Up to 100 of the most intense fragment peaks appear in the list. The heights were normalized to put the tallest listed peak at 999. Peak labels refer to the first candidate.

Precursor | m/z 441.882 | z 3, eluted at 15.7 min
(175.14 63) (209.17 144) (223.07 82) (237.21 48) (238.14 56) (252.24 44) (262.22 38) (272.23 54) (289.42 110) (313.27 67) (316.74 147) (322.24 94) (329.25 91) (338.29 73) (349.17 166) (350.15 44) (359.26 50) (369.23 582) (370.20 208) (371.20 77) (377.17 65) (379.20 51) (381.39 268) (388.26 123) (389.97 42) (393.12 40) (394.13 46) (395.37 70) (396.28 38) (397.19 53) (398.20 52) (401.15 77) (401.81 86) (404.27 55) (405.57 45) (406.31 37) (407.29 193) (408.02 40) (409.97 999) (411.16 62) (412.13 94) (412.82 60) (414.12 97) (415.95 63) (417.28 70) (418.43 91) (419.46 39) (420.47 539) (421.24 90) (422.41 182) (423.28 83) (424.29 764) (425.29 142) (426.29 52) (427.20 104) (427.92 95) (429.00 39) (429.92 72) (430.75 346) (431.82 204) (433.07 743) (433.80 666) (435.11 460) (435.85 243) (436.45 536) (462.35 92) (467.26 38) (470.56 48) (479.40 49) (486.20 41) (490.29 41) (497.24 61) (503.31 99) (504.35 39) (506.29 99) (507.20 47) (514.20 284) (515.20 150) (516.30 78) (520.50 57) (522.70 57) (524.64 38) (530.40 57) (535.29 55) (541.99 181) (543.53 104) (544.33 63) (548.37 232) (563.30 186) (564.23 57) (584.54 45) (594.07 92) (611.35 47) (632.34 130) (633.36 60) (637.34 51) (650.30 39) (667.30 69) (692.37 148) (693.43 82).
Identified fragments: 262.22: y2+ +SR, 349.17: y3+ +S, 462.35: y4+ +L, 563.30: y5+ +T, 692.37: y6+ +E, 594.07: y10++, 237.21: b2+ +HV, 503.31: b4+ +EH, 632.34: b5+ +E, 316.74: b5++, 381.39: b6++ +E, 209.17: a2+, 350.15: y3+ 13C, 504.35: b4+ 13C, 564.23: y5+ 13C, 633.36: b5+ 13C, 693.43: y6+ 13C
Rank 1: HVEHEETLSSR [confident, 99%]
Formula: C54H86N18O21 | Explained intensity: 14% | Bond coverage: 8 of 10 | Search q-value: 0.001 | Organism: Homo sapiens

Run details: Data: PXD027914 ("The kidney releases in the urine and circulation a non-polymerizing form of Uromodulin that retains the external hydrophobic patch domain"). This sample is of Homo sapiens origin. Conditions of this sample: method: Orbitrap Fusion Lumos, trypsin digest, CID. Digestion enzyme: trypsin. Fragment ions were generated by CID. Low-resolution MS/MS; allow 0.5 m/z on fragment masses.